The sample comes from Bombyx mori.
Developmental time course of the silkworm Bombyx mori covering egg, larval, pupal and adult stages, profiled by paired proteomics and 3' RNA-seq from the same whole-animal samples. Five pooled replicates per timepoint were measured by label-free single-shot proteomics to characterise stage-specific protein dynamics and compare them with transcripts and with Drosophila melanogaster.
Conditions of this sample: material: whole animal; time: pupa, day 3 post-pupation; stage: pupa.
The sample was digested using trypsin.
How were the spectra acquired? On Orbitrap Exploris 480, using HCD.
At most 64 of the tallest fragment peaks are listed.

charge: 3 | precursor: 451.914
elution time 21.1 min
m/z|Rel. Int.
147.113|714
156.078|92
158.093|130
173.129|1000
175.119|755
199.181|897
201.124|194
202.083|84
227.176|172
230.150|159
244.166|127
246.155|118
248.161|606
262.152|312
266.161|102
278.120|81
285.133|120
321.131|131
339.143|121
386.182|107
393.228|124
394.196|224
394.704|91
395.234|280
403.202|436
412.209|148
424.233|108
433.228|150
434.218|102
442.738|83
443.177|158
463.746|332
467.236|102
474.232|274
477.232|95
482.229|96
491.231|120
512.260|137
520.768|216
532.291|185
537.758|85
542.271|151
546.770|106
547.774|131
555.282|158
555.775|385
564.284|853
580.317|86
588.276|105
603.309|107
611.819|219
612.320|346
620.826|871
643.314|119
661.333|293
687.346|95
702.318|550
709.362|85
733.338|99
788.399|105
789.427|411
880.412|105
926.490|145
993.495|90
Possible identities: {"ILSNHKEHFTK": "99%"}
Molecular formula: C61H96N18O17
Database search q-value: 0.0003
Precursor neutral mass: 1352.720 Da
Ions assigned:
| m/z | ion |
|---|---|
| 147.11 | y1 |
| 173.13 | int LS-CO |
| 199.18 | a2 |
| 201.12 | int LS |
| 202.08 | int SN |
| 227.18 | b2 |
| 230.15 | y2-H2O |
| 248.16 | y2 |
| 266.16 | int HK |
| 285.13 | int HF |
| 321.13 | int SNH-H2O |
| 339.14 | int SNH |
| 386.18 | int HFT |
| 395.23 | y3 |
| 463.75 | y7 2+ |
| 467.24 | int SNHK |
| 512.26 | y8-NH3 2+ |
| 520.77 | y8 2+ |
| 532.29 | y4 |
| 542.27 | int KEHF |
| 555.28 | y9-H2O 2+ |
| 555.78 | y9-NH3 2+ |
| 564.28 | y9 2+ |
| 611.82 | y10-H2O 2+ |
| 620.83 | y10 2+ |
| 661.33 | y5 |
| 789.43 | y6 |
| 926.49 | y7 |